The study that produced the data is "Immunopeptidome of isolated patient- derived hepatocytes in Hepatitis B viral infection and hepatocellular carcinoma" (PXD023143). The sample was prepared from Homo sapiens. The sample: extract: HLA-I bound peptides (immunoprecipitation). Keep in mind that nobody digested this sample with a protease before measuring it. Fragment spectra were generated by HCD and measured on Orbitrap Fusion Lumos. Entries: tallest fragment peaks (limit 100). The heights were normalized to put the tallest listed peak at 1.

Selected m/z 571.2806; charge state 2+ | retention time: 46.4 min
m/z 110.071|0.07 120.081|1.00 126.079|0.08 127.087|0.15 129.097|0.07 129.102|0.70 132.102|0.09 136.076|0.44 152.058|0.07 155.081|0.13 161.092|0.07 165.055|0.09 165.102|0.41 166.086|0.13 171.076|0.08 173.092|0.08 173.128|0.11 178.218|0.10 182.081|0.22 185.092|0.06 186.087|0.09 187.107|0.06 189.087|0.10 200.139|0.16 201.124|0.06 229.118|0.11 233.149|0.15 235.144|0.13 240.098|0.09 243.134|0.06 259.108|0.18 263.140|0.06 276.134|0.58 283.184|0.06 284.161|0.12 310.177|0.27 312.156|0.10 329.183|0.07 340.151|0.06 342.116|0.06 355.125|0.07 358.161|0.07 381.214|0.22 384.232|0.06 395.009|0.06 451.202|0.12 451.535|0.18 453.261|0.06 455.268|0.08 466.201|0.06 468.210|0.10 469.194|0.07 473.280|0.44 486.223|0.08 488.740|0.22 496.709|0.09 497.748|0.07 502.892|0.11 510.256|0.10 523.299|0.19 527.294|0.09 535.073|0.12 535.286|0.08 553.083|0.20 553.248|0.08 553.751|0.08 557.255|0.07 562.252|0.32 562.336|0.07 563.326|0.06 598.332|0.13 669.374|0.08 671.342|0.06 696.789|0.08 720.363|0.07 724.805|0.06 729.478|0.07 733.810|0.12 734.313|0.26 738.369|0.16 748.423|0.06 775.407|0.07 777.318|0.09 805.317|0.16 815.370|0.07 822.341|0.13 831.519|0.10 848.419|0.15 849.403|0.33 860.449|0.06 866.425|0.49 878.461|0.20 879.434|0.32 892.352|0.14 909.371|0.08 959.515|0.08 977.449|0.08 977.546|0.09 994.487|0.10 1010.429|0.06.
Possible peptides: {"FQQDLEAKY": "99%"}
Mods: none
Calculated monoisotopic mass: 1140.5451 Da
Error: +1.3 ppm
Explained intensity: 35%
Bond coverage: 7 of 8
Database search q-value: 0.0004
Measured neutral mass: 1140.547 Da
Matched peaks: 120.081 is imm. F | 276.134 is b2 | 866.425 is y7 | 136.076 is imm. Y | 849.403 is y7-NH3 | 310.177 is y2 | 381.214 is y3 | 488.740 is y8-H2O++ | 182.081 is y1 | 259.108 is b2-NH3 | 738.369 is y6 | 848.419 is y7-H2O | 510.256 is y4 | 994.487 is y8 | 977.449 is y8-NH3 | 486.223 is internal QDLE | 329.183 is internal EAK | 358.161 is internal DLE | 720.363 is y6-H2O | 497.748 is y8++ | 340.151 is internal DLE-H2O